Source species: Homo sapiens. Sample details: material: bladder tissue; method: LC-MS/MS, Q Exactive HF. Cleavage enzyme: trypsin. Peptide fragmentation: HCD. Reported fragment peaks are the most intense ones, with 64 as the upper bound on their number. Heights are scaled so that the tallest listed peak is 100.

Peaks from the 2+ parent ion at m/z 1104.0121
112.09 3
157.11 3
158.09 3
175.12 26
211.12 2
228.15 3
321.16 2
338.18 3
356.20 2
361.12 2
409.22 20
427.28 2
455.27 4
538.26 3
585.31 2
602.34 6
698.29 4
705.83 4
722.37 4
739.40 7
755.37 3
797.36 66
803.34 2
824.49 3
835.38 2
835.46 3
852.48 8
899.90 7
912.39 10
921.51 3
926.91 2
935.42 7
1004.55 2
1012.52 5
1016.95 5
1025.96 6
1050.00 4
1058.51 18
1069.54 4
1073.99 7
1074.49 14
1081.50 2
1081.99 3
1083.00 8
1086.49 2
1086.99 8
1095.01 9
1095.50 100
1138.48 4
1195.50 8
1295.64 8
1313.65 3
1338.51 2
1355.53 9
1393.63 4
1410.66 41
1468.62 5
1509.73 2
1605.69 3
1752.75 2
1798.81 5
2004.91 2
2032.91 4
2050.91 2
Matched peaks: {"175.12": "y1 +R", "338.18": "y2 +Y", "409.22": "y3 +A", "538.26": "y4 +E", "698.29": "y5 +C(cam)", "797.36": "y6 +V", "912.39": "y7 +D", "1138.48": "y9 +PE", "1195.50": "y10 +G", "1355.53": "y11 +C(cam)", "1468.62": "y12 +I", "1605.69": "y13 +H", "803.34": "y13^2+", "1752.75": "y14 +F", "2050.91": "y17 +AQV", "1025.96": "y17^2+", "228.15": "b2 +RA", "356.20": "b3 +Q", "455.27": "b4 +V", "602.34": "b5 +F", "739.40": "b6 +H", "852.48": "b7 +I", "1012.52": "b8 +C(cam)", "1069.54": "b9 +G", "1295.64": "b11 +PE", "1410.66": "b12 +D", "705.83": "b12^2+", "1509.73": "b13 +V", "755.37": "b13^2+", "835.38": "b14^2+ +C(cam)", "1798.81": "b15 +E", "899.90": "b15^2+", "935.42": "b16^2+ +A", "2032.91": "b17 +Y", "1016.95": "b17^2+", "157.11": "y1-H2O", "158.09": "y1-NH3", "321.16": "y2-NH3", "1338.51": "y11-NH3", "211.12": "b2-NH3", "585.31": "b5-NH3", "722.37": "b6-NH3", "835.46": "b7-NH3", "1393.63": "b12-NH3", "926.91": "b16-NH3^2+", "427.28": "a4", "824.49": "a7", "2004.91": "a17", "1095.01": "precursor-H2O^2+", "1095.50": "precursor-NH3^2+", "361.12": "int. C(cam)EA", "112.09": "R-NH3 immonium"}
Candidate peptides:
#1 RAQVFHIC(cam)GPEDVC(cam)EAYR (99%)
Modifications: carbamidomethylation on C8 and carbamidomethylation on C14
Chemical formula: C94H143N29O29S2
Calculated mass: 2206.0048 Da
Mass error: +2.2 ppm
Intensity explained: 86%
Species: Homo sapiens
Observed mass: 2206.010 Da